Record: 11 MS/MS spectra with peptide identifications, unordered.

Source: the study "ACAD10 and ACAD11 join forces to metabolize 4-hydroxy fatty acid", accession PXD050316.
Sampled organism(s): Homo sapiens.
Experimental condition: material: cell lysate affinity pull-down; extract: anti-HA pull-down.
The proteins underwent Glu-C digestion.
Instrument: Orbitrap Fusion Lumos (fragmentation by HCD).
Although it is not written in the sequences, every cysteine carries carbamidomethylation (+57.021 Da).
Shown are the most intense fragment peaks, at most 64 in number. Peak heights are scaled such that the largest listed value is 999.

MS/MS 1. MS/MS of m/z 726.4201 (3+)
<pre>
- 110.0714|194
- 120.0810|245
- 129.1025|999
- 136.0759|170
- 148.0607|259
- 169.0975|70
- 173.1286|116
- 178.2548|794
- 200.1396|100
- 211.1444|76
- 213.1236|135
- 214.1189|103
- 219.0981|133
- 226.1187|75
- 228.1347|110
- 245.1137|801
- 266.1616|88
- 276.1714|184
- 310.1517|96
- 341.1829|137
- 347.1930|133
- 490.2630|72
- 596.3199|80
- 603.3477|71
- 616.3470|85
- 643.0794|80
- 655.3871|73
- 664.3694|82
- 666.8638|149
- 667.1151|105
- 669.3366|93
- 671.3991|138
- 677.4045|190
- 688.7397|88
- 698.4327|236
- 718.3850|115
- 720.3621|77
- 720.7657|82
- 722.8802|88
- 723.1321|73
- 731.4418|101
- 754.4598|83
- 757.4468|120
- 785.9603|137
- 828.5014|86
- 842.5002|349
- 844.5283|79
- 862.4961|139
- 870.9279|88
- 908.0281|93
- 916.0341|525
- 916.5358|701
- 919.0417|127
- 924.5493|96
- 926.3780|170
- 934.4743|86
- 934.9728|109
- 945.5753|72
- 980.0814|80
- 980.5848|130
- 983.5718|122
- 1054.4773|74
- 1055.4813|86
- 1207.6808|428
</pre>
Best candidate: (ac)-AVQISKKRKFVADGIFKAE (0.99)
Order not fixed by the main ion series: S5-D13
Peak annotations:
916.54 → b16++ M+1
916.03 → b16++
842.50 → b15++
148.06 → y1+
120.08 → imm. F
862.50 → y15++
341.18 → b3+
785.96 → b14++
213.12 → b2+
347.19 → y3+
219.10 → y2+
980.58 → b17++ M+1
919.04 → y16++
757.45 → b13++
688.74 → y18+++
664.37 → y6+
980.08 → b17++

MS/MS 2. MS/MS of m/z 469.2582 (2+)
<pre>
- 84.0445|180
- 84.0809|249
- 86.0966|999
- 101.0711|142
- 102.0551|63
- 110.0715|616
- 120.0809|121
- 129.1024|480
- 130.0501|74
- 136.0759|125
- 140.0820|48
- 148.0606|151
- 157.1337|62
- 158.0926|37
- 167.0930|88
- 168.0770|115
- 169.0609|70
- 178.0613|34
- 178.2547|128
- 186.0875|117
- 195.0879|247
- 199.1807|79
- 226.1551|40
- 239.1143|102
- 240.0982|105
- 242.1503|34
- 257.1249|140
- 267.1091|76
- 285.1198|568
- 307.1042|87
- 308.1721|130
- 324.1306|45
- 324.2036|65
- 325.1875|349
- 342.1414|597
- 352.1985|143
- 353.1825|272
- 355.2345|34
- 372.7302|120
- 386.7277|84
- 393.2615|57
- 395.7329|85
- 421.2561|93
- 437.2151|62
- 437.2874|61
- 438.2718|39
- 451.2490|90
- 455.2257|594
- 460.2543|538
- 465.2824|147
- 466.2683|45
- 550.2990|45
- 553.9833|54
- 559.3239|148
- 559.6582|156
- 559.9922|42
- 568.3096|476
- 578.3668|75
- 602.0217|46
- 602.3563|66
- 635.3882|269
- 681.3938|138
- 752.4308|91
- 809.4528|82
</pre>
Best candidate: QGALLLGHE (0.99)
Order not fixed by the main ion series: none
Peak annotations:
86.10 → imm. L/I
110.07 → imm. H
342.14 → y3+
455.23 → y4+
285.12 → y2+
460.25 → prec-H2O++
568.31 → y5+
353.18 → b4-NH3+
635.39 → b7-H2O+
195.09 → internal-GH
84.04 → imm. E-H2O
148.06 → y1+
465.28 → b5-H2O+
352.20 → b4-H2O+
101.07 → a1+
257.12 → b3+
681.39 → y6+
308.17 → internal-LGH
186.09 → b2+
168.08 → b2-H2O+
240.10 → b3-NH3+
239.11 → b3-H2O+
421.26 → internal-LLGH
752.43 → y7+
167.09 → internal-GH-CO
395.73 → b8++
386.73 → b8-H2O++
809.45 → y8+
267.11 → y2-H2O+
578.37 → b6-H2O+
130.05 → y1-H2O+
169.06 → b2-NH3+
102.06 → imm. E
437.22 → y4-H2O+
550.30 → y5-H2O+
466.27 → b5-NH3+
324.13 → y3-H2O+
158.09 → a2+
355.23 → internal-GALL
242.15 → internal-GAL

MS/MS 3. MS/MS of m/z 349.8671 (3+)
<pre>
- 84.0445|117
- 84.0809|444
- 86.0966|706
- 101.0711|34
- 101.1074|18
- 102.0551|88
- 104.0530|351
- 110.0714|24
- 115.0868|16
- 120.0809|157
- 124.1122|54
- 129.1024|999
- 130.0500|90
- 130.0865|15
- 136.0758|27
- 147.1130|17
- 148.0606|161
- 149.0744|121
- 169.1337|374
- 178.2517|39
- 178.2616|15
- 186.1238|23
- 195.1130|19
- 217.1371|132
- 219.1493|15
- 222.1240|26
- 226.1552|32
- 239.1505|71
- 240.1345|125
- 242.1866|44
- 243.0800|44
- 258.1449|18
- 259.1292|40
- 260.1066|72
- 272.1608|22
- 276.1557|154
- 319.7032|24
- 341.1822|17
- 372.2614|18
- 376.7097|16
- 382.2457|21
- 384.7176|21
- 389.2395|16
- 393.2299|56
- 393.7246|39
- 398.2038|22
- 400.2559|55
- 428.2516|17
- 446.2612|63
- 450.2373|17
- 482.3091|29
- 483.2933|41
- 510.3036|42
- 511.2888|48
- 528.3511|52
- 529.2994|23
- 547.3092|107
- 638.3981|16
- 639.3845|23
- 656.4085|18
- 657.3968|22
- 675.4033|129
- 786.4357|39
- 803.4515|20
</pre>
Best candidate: LMQKTGLKE (0.99)
Order not fixed by the main ion series: L1-Q3
Peak annotations:
86.10 → imm. L/I
84.08 → imm. K-NH3
104.05 → imm. M
148.06 → y1+
276.16 → y2+
217.14 → a2+
675.40 → y6+
84.04 → imm. E-H2O
547.31 → y5+
130.05 → y1-H2O+
102.06 → imm. E
446.26 → y4+
393.23 → y7-H2O++
400.26 → internal-KTGL
259.13 → y2-NH3+
393.72 → y7-NH3++
786.44 → y7-NH3+
101.07 → imm. Q
529.30 → y5-H2O+
272.16 → internal-TGL
657.40 → y6-H2O+
101.11 → imm. K
258.14 → y2-H2O+
428.25 → y4-H2O+
389.24 → y3+

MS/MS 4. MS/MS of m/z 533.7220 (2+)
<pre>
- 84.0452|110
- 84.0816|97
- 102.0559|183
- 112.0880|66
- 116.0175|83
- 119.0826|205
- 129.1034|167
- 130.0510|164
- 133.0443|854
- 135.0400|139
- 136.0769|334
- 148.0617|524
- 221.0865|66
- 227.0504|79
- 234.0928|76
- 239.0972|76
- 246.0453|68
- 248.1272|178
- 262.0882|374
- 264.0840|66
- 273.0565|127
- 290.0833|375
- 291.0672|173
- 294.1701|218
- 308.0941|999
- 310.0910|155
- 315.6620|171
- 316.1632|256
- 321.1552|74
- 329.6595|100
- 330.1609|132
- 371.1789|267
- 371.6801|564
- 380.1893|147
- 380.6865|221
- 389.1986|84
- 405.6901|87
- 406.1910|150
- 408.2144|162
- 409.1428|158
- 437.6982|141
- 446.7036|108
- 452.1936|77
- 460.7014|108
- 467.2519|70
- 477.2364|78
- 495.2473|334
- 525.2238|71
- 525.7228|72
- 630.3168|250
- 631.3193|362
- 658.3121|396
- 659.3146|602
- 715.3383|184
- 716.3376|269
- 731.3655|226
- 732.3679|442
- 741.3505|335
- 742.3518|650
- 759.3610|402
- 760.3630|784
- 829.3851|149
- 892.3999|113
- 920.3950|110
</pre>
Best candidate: RHNSYTCE (0.99)
Order not fixed by the main ion series: R1-H2
Peak annotations:
308.09 → y2+
133.04 → imm. C(cam)
148.06 → y1+
759.36 → b6+
658.31 → b5+
290.08 → y2-H2O+
741.35 → b6-H2O+
136.08 → imm. Y
495.25 → b4+
371.18 → b6-H2O++
630.32 → a5+
731.37 → a6+
294.17 → b2+
102.06 → imm. E
248.13 → b4++
130.05 → y1-H2O+
408.21 → b3+
409.14 → y3+
84.05 → imm. E-H2O
329.66 → b5++
477.24 → b4-H2O+
467.25 → a4+
112.09 → imm. R-NH3

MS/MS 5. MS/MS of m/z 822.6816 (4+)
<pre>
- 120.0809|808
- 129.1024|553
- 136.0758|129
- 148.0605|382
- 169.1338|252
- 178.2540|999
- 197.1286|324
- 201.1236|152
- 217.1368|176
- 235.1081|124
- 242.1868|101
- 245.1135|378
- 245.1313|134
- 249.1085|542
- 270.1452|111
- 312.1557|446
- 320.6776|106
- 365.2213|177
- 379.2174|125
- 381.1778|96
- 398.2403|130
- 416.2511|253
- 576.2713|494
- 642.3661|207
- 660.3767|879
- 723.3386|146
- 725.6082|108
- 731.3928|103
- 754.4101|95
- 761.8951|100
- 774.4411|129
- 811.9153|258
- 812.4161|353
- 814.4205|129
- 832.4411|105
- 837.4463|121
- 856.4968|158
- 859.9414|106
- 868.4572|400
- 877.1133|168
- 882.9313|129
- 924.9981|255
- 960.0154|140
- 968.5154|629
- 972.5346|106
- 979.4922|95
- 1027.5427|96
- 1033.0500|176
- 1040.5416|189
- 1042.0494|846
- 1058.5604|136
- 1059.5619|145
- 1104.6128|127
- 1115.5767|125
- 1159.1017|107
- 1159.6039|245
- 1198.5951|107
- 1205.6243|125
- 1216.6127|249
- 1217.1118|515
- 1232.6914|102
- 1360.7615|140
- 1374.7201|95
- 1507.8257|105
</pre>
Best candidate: MLKTSVPVDSFFSLLTSERVAKQFPVMTE (0.99)
Order not fixed by the main ion series: M1-L2, K3-V6, T16-A21, K22-Q23, P25-M27
Peak annotations:
660.38 → b6+
1042.05 → y18++
120.08 → imm. F
968.52 → y17++
249.11 → y2+
1217.11 → y21++ M+1
576.27 → y5+
312.16 → internal-PVD
868.46 → y15++
148.06 → y1+
812.42 → y14++ M+1
197.13 → internal-VP
811.92 → y14++
925.00 → y16++
416.25 → internal-KTSV
169.13 → internal-VP-CO
1216.61 → y21++
1159.60 → y20++ M+1
642.37 → b6-H2O+
1040.54 → b10-H2O+
1033.05 → y18-H2O++
217.14 → a2+
856.50 → b8+
201.12 → internal-SL
723.34 → y6+
1059.56 → b10+ M+1
1058.56 → b10+
245.13 → b2+
379.22 → b7++
1205.62 → b11+
1115.58 → y19++
235.11 → internal-SF
1159.10 → y20++
859.94 → y15-NH3++
242.19 → internal-LK
979.49 → y8+

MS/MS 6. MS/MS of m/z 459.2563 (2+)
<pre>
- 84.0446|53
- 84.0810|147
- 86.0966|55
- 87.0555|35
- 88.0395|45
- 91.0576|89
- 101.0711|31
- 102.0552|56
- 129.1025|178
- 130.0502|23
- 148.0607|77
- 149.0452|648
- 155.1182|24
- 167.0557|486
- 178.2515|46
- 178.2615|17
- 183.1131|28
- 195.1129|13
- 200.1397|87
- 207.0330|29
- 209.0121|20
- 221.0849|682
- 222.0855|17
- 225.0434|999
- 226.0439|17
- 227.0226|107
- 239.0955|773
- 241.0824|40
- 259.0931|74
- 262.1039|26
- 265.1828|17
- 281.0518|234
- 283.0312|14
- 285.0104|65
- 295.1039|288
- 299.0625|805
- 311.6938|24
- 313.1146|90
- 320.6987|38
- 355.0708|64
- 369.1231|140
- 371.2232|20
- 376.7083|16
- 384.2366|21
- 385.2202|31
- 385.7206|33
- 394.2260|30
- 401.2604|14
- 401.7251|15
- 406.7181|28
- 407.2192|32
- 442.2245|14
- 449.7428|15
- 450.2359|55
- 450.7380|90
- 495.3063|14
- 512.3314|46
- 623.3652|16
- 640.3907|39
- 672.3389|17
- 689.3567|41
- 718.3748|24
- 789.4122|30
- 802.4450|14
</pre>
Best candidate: KASKLQNE (0.90)
Order not fixed by the main ion series: S3-Q6
Peak annotations:
84.08 → imm. K-NH3
200.14 → b2+
148.06 → y1+
102.06 → imm. E
86.10 → imm. L/I
84.04 → imm. E-H2O
87.06 → imm. N
101.07 → imm. Q
789.41 → y7+
183.11 → b2-NH3+
262.10 → y2+
718.37 → y6+
130.05 → y1-H2O+

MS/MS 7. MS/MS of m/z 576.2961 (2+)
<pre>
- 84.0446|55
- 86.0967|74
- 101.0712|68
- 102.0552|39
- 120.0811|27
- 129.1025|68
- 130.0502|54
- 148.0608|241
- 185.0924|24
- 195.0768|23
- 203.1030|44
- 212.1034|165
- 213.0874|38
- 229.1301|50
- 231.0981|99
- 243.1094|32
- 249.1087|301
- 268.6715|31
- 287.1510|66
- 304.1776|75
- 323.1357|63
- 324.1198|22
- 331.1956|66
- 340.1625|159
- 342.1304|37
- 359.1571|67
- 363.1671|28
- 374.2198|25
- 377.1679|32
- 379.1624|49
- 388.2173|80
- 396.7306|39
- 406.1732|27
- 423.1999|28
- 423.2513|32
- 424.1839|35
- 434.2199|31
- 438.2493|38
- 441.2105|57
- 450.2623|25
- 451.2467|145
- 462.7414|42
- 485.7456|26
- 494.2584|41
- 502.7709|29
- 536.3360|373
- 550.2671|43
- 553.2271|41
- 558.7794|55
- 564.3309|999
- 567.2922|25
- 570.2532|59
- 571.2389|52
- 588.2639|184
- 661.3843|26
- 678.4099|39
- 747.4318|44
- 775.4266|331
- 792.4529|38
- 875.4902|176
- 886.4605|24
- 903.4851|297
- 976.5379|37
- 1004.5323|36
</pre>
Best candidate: FRFIPNQTE (0.98)
Order not fixed by the main ion series: F1-R2
Peak annotations:
564.33 → b4+
536.34 → a4+
775.43 → b6+
249.11 → y2+
903.49 → b7+
148.06 → y1+
588.26 → y5+
875.49 → a7+
212.10 → internal-PN
340.16 → internal-PNQ
451.25 → b3+
231.10 → y2-H2O+
388.22 → b6++
304.18 → b2+
86.10 → imm. L/I
101.07 → imm. Q
359.16 → y3-H2O+
331.20 → b5++
287.15 → b2-NH3+
570.25 → y5-H2O+
441.21 → internal-PNQT
84.04 → imm. E-H2O
130.05 → y1-H2O+
571.24 → y5-NH3+
747.43 → a6+
494.26 → b8-NH3++
102.06 → imm. E
976.54 → a8+
1004.53 → b8+
243.11 → internal-NQ
377.17 → y3+
423.25 → a3+
434.22 → b3-NH3+
502.77 → b8++
120.08 → imm. F
661.38 → b5+
567.29 → prec-H2O++
886.46 → b7-NH3+

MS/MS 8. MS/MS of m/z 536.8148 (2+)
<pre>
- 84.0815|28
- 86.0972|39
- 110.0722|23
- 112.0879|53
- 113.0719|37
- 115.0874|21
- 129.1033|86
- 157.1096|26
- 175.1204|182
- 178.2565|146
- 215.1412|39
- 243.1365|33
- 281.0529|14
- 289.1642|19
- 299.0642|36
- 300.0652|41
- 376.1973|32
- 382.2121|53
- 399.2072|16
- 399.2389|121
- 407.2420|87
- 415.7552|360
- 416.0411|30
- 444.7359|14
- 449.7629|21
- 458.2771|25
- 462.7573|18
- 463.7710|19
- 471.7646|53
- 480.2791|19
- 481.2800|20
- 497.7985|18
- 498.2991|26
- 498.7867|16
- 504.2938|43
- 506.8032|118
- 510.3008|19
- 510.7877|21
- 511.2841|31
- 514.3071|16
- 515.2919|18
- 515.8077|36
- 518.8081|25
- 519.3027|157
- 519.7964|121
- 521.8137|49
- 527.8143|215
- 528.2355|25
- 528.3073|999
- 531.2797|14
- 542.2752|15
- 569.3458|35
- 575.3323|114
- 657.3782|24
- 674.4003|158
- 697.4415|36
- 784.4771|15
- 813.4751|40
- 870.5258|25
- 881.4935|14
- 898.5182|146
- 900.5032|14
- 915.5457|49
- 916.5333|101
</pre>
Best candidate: LERVAKSNR (0.99)
Order not fixed by the main ion series: none
Peak annotations:
528.31 → prec-NH3++
415.76 → y7++
527.81 → prec-H2O++
175.12 → y1+
674.40 → y6+
898.52 → b8+
399.24 → b3+
575.33 → y5+
407.24 → y7-NH3++
471.76 → y8-NH3++
382.21 → b3-NH3+
112.09 → imm. R-NH3
504.29 → y4+
813.48 → y7-NH3+
86.10 → imm. L/I
215.14 → a2+
697.44 → b6+
569.35 → b5+
243.14 → b2+
376.20 → y3+
84.08 → imm. K-NH3
157.11 → y1-H2O+
870.53 → a8+
657.38 → y6-NH3+
449.76 → b8++
481.28 → b4-NH3+
480.28 → y8++
289.16 → y2+
784.48 → b7+
881.49 → b8-NH3+

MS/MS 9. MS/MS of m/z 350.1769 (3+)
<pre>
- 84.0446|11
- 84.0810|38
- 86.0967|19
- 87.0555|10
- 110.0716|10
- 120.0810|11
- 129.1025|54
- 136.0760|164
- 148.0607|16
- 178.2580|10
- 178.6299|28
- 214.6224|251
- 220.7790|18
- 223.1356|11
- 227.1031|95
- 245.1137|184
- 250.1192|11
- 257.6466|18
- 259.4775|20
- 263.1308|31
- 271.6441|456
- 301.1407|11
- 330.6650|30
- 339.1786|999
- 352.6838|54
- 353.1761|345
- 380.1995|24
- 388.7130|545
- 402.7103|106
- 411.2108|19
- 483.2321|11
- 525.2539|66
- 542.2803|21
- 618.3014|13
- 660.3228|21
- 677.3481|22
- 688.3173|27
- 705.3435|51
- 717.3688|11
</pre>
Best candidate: RRDNYVPE (0.99)
Order not fixed by the main ion series: R1-D3
Peak annotations:
271.64 → b4++
353.18 → b5++
214.62 → b3++
245.11 → y2+
136.08 → imm. Y
402.71 → b6++
227.10 → y2-H2O+
525.25 → b4-NH3+
705.34 → b5+
263.13 → b4-NH3++
688.32 → b5-NH3+
677.35 → a5+
542.28 → b4+
411.21 → b3-NH3+
148.06 → y1+
84.04 → imm. E-H2O
87.06 → imm. N

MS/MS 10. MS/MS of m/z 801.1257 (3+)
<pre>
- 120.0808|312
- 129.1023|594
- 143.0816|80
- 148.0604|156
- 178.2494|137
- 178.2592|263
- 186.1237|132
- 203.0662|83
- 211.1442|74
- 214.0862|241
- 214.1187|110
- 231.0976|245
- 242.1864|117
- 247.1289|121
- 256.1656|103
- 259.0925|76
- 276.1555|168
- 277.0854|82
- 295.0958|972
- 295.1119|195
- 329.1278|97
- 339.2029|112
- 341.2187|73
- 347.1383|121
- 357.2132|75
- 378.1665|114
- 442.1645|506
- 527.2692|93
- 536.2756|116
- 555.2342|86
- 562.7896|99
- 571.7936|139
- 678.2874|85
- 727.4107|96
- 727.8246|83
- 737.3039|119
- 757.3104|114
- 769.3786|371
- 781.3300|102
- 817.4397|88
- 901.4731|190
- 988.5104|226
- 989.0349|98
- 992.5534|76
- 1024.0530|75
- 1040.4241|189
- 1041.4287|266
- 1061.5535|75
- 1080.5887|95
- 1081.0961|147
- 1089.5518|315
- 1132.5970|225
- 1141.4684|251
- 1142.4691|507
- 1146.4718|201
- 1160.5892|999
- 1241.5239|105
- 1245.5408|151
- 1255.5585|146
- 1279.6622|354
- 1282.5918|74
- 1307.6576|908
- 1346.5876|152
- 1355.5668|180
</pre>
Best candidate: LKLATQLTGPVM(ox)PVRNVYKKE (0.90)
Order not fixed by the main ion series: L1-K2, A4-L7, T8-K19
Peak annotations:
276.16 → y2+
148.06 → y1+
1081.10 → y19++ M+1
242.19 → b2+
1080.59 → y19++
817.44 → y14++
1024.05 → y18++

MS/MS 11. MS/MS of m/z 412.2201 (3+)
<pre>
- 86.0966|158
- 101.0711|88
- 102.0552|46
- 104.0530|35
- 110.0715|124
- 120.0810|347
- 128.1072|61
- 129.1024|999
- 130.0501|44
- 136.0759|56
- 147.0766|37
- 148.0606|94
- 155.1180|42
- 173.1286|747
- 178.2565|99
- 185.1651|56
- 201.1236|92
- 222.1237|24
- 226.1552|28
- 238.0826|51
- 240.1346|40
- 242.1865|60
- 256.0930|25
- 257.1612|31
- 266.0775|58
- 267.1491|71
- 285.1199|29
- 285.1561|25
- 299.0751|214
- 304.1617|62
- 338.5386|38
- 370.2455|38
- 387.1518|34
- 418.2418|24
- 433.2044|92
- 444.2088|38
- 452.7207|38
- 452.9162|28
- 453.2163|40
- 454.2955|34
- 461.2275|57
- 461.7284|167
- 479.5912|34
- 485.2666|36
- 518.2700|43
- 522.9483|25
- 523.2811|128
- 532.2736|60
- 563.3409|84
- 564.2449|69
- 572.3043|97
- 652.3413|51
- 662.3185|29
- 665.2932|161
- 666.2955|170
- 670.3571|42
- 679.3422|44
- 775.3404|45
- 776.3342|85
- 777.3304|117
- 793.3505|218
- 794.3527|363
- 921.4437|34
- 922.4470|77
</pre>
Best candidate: TVIKQTMERE (0.99)
Order not fixed by the main ion series: T1-V2
Peak annotations:
173.13 → a2+
793.35 → y6+
665.29 → y5+
86.10 → imm. L/I
148.06 → y1+
201.12 → b2+
433.20 → y3+
101.07 → imm. Q
564.24 → y4+
304.16 → y2+
461.23 → y7++
102.06 → imm. E
775.34 → y6-H2O+
130.05 → y1-H2O+
370.25 → internal-IKQ
104.05 → imm. M
921.44 → y7+